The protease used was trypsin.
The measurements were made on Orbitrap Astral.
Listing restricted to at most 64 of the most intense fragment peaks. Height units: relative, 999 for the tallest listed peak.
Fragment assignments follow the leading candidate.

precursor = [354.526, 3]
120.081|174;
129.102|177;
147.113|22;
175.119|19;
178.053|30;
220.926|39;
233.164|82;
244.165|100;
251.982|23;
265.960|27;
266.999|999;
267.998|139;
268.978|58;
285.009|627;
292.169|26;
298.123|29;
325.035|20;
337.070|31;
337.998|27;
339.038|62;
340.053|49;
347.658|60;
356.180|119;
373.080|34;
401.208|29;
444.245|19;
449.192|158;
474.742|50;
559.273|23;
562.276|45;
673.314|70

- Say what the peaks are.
  120.081 immonium F
129.102 y1-H2O
147.113 y1
233.164 a2
244.165 y2
356.180 y3-NH3
401.208 y7++
444.245 y4
474.742 y8++
559.273 y5
673.314 y6

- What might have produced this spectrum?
  1. IFKNDAEPK, 99%

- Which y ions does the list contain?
  y1, y2, y4, y5, y6, y7 and y8.